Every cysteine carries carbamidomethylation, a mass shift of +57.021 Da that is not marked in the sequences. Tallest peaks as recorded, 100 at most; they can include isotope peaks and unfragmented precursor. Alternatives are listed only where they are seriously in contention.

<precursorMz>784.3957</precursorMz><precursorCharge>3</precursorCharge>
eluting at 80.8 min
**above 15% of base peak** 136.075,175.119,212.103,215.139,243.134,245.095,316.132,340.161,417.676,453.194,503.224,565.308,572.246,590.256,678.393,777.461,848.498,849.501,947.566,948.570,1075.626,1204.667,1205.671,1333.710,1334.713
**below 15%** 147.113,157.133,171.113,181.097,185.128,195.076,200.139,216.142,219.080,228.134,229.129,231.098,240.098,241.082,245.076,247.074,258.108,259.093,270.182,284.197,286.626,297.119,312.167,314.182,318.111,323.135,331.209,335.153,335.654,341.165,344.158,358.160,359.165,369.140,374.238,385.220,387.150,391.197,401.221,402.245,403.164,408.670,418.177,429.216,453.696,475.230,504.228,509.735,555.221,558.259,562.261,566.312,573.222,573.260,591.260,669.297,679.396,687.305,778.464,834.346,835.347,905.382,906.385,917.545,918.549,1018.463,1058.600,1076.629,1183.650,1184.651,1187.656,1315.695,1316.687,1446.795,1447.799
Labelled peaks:
ion	m/z
y1 +R	175.119
y3 +GV	331.209
y4 +A	402.245
y5 +Y	565.308
y6 +I	678.393
y7 +V	777.461
y8 +A	848.498
y9 +V	947.566
y10 +Q	1075.626
y11 +E	1204.667
y12 +E	1333.710
y13 +I	1446.795
b7	834.346
b8 +A	905.382
b9 +I	1018.463
y3-NH3	314.182
y4-NH3	385.220
y10-NH3	1058.600
y12-H2O	1315.695
y12-NH3	1316.687
int. AI-CO	157.133
int. VA	171.113
int. AI	185.128
int. QV-CO	200.139
int. IE-CO	215.139
int. QV	228.134
int. EE-CO	231.098
int. EQ-H2O	240.098
int. EE-H2O	241.082
int. IE	243.134
int. EQ	258.108
int. EE	259.093
int. VAV	270.182
int. AVI	284.197
int. SPM	316.132
int. EEQ-H2O	369.140
int. EEQ	387.150
int. YAGV	391.197
imm(Y)	136.075
int. IE-CO M+1	216.142
y5 M+1	566.312
y6 M+1	679.396
y7 M+1	778.464
b7 M+1	835.347
y8 M+1	849.501
b8 M+1	906.385
y9 M+1	948.570
y10 M+1	1076.629
y11 M+1	1205.671
y12 M+1	1334.713
y13 M+1	1447.799
Top hit: [Acetyl]-QGQYSPMAIEEQVAVIYAGVR 0.99
PTMs: acetylation on the N-terminus | Elemental formula: C104H163N27O33S | Calculated monoisotopic mass: 2350.1627 Da | Bonds covered: 13 of 20 | Protein match: ATP synthase F(1) complex subunit alpha, mitochondrial (ATP5F1A, P25705) | Protein's organism: Homo sapiens

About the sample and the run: organism=Homo sapiens. Recorded for this sample: clinical group: histologically normal; time: fetal; material: heart; extract: SDS-PAGE gel protein fractionation; method: gel fractionation, LTQ Orbitrap Velos; fraction: 15. Digestion enzyme: trypsin. Ions fragmented via HCD.